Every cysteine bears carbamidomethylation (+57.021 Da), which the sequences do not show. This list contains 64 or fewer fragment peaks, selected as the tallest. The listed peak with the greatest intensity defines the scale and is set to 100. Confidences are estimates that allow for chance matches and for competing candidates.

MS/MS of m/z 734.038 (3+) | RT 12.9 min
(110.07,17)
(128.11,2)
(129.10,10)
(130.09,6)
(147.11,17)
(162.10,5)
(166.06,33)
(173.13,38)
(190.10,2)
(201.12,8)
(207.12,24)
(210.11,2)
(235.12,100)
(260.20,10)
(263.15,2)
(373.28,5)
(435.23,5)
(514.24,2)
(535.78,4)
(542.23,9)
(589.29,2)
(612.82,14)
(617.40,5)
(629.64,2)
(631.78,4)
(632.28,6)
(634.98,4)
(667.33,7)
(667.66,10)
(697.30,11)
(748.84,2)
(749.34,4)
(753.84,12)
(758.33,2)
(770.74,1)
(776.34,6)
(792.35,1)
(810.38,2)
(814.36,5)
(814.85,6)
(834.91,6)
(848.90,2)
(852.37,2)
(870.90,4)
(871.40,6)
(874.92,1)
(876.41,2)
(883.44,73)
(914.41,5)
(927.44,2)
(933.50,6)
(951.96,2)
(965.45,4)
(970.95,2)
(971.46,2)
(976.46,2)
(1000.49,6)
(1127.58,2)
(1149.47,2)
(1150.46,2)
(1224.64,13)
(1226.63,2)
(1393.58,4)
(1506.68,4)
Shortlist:
1. SIPHPGYSHPGHSNDLMLIK (prob. 0.80)
2. SIPHPGYSHPGHSNN[Deamidated]LMLIK (prob. 0.05)
3. other (prob. 0.15)
Explained peaks (first sequence): 235.12 (internal PH), 883.44 (y16(2+)), 173.13 (a2), 207.12 (internal PH-CO), 147.11 (y1), 110.07 (imm(H)), 612.82 (y11(2+)), 1224.64 (y11), 667.66 (y18(3+) isotope), 260.20 (y2), 129.10 (y1-H2O), 542.23 (internal PGYSH), 201.12 (b2), 667.33 (y18(3+)), 130.09 (y1-NH3), 1000.49 (y18(2+)), 933.50 (y8), 834.91 (y15(2+)), 914.41 (b17(2+)), 435.23 (b4), 373.28 (y3), 617.40 (y5), 535.78 (y9(2+)), 634.98 (y17(3+)), 848.90 (b16(2+)), 971.46 (b18(2+) isotope), 976.46 (b9), 951.96 (y17(2+)), 970.95 (b18(2+)), 1127.58 (y10), 792.35 (b15(2+)), 874.92 (y16-NH3(2+))

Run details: Sample from Homo sapiens. Peptide fragmentation: HCD.